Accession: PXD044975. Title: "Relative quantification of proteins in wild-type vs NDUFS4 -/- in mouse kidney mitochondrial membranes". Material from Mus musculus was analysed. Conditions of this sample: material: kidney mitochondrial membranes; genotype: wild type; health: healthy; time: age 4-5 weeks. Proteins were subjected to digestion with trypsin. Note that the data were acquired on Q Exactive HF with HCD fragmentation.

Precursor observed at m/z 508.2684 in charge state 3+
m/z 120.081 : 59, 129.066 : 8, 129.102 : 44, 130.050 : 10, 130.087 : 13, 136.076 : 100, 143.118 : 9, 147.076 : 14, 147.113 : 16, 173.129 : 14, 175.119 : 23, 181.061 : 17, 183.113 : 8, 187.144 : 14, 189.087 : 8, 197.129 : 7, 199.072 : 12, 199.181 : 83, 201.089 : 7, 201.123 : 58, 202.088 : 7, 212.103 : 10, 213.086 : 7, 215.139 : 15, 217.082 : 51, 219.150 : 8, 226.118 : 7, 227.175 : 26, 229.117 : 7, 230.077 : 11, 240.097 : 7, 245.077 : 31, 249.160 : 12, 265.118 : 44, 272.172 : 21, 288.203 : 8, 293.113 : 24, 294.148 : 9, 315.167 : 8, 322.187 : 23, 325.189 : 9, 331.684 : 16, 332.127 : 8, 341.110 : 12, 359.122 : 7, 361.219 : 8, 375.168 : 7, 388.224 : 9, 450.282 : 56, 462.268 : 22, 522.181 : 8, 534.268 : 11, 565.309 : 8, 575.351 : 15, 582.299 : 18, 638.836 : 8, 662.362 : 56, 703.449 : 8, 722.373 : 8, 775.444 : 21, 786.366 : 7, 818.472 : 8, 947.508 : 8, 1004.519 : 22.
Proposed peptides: {"LLYEGGDIPDFRK": "99%"}
PTMs: none; Precursor error: +0.4 ppm; Share of listed intensity explained: 56%; Bonds covered: 7 of 12; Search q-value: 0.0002; From protein: UDP-glucuronosyltransferase 3A1 (Ugt3a1, Q3UP75)
Fragment annotation: {"y1+ +K": 147.113, "y3+ +FR": 450.282, "y4+ +D": 565.309, "y5+ +P": 662.362, "y5++": 331.684, "y6+ +I": 775.444, "y6++": 388.224, "y9+ +GGD": 1004.519, "b2+ +LL": 227.175, "y1-H2O+": 129.102, "y1-NH3+": 130.087, "a2+": 199.181, "DI-CO internal": 201.123, "PD internal": 213.086, "DI internal": 229.117, "GGD internal": 230.077, "YE-CO internal": 265.118, "YE internal": 293.113, "EGGD internal": 359.122, "immonium F": 120.081, "immonium Y": 136.076}